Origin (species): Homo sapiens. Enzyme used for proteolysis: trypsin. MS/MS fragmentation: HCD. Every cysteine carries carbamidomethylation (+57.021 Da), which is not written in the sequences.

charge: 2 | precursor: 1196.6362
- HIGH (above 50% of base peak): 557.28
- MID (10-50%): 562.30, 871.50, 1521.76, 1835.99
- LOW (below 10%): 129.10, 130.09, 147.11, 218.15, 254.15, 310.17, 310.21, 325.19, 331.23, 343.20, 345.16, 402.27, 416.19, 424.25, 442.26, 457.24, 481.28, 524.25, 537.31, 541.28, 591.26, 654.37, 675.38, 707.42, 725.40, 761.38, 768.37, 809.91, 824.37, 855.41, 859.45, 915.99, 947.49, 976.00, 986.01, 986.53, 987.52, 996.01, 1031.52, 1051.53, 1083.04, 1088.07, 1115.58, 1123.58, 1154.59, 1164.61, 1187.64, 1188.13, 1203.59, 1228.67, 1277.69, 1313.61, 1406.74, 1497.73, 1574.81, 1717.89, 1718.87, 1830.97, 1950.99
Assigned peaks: 147.11 = y1 +K; 218.15 = y2 +A; 331.23 = y3 +L; 402.27 = y4 +A; 562.30 = y5 +C; 675.38 = y6 +L; 871.50 = y8 +PV; 986.53 = y9 +D; 1115.58 = y10 +E; 1228.67 = y11 +L; 1835.99 = y17; 442.26 = b3 +RWV; 557.28 = b4 +D; 768.37 = b6 +PN; 855.41 = b7 +S; 1051.53 = b9 +PV; 1164.61 = b10 +L; 1277.69 = b11 +L; 1406.74 = b12 +E; 1521.76 = b13 +D; 761.38 = b13++; 809.91 = b14++ +P; 1717.89 = b15 +V; 859.45 = b15++; 1830.97 = b16 +L; 915.99 = b16++; 996.01 = b17++ +C; 1031.52 = b18++ +A; 1088.07 = b19++ +L; 1123.58 = b20++ +A; 129.10 = y1-H2O; 130.09 = y1-NH3; 1187.64 = prec-H2O++; 1188.13 = prec-NH3++; 310.21 = int(PVL); 345.16 = int(LCA); 416.19 = int(CALA); 541.28 = int(PVLCA)
Ranked matches:
1. RWVDPNSPVLLEDPVLCALAK	strong, 90%
Modified residues: only the fixed ones
Elemental formula: C108H174N28O31S
Mass error: -1.8 ppm
Matched intensity: 81%
Precursor neutral mass: 2391.258 Da